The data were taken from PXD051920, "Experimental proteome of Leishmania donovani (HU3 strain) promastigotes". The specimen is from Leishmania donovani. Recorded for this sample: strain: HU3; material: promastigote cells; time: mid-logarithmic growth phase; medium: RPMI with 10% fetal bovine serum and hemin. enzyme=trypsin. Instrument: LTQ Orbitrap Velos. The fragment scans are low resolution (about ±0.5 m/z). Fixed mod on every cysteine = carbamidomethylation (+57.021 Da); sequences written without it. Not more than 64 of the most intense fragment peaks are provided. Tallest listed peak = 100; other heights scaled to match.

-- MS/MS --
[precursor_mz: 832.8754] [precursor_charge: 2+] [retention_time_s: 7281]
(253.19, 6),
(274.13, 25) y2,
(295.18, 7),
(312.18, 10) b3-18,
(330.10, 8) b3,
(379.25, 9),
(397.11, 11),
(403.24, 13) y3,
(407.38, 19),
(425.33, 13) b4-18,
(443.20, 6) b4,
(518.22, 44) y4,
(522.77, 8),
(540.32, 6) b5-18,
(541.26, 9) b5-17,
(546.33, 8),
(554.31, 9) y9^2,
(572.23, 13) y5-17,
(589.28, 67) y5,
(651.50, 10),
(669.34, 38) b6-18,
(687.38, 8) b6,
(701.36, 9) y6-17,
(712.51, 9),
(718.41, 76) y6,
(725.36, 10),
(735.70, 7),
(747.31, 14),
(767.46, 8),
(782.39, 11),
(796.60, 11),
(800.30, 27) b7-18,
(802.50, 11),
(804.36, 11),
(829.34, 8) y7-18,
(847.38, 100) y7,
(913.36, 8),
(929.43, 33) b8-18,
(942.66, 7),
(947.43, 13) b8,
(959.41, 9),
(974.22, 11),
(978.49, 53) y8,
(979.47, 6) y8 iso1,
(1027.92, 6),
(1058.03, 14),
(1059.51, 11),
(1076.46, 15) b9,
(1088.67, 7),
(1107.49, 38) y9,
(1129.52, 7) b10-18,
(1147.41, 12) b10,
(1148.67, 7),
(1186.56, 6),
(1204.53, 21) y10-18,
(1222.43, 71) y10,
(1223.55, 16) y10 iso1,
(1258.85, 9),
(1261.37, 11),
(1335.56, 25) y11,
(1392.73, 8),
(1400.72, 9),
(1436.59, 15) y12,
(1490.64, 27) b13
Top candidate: EVTLDEMEEADEVR (0.99)
Modifications: none; Molecular formula: C67H109N17O30S; Theoretical neutral mass: 1663.7247 Da; Error: +6.9 ppm; Matched intensity: 74%; Bonds covered: 12 of 13; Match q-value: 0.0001; Neutral mass: 1663.736 Da